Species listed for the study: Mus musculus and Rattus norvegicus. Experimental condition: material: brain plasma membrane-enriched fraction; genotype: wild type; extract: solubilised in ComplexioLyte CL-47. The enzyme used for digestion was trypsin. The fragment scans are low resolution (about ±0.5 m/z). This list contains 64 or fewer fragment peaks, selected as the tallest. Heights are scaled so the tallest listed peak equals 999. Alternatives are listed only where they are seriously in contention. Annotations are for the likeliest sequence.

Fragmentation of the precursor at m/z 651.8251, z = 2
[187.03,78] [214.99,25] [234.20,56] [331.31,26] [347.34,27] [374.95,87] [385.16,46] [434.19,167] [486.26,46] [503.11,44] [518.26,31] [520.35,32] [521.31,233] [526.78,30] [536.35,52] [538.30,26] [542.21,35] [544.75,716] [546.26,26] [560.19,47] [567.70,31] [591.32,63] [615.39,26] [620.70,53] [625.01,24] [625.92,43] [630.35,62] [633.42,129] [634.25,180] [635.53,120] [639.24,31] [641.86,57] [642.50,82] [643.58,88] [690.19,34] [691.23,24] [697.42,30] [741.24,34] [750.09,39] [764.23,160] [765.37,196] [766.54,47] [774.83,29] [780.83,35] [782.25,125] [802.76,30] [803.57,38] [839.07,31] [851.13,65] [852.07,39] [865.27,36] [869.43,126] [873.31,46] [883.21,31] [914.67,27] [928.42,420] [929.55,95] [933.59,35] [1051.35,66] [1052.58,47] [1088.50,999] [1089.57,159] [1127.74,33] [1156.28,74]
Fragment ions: {"234.20": "y2 +SK", "434.19": "y4 +SL", "521.31": "y5 +S", "634.25": "y6 +I", "765.37": "y7 +M", "928.42": "y8 +Y", "1088.50": "y9 +C[Carbamidomethyl]", "544.75": "y9^2+", "214.99": "b2 +TI", "374.95": "b3 +C[Carbamidomethyl]", "538.30": "b4 +Y", "782.25": "b6 +MI", "869.43": "b7 +S", "764.23": "b6-H2O", "1051.35": "b9-H2O", "187.03": "a2", "642.50": "p-H2O^2+", "643.58": "p-NH3^2+", "766.54": "y7 isotope", "929.55": "y8 isotope", "1089.57": "y9 isotope"}
Best hit: TIC[Carbamidomethyl]YMISSLSK [0.99]
Modifications: carbamidomethylation on C3; Molecular formula: C56H95N13O18S2; Calculated monoisotopic mass: 1301.6359 Da